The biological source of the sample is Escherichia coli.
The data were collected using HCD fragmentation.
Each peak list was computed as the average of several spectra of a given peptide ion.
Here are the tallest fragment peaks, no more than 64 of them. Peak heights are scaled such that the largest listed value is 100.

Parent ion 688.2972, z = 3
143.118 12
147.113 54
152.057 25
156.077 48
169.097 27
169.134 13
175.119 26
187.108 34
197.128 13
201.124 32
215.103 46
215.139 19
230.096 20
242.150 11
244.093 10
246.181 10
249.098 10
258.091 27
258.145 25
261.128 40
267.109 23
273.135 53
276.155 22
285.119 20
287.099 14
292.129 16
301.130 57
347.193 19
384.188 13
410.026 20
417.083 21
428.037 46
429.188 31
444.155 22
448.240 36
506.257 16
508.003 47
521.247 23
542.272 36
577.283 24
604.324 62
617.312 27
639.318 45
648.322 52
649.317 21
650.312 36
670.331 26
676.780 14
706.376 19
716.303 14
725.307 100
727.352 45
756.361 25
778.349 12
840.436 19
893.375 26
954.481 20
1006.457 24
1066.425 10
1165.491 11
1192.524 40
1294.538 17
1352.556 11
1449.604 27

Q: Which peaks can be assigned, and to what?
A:
156.077: y1 +H
285.119: y2 +E
384.188: y3 +V
521.247: y4 +H
261.128: y4(2+)
778.349: y6 +EQ
893.375: y7 +D
1006.457: y8 +L
1192.524: y10 +GE
1352.556: y11 +C[Carbamidomethyl]
676.780: y11(2+)
1449.604: y12 +P
725.307: y12(2+)
215.103: b2 +VD
267.109: y2-H2O
716.303: y12-H2O(2+)
187.108: a2
287.099: int. DGN
444.155: int. PC[Carbamidomethyl]GE

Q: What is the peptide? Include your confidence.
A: VDLDGNPC[Carbamidomethyl]GELDEQHVEH (prob. 99%)

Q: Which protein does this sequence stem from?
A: RNA chaperone ProQ (proQ, P45577), residues 81 to 98.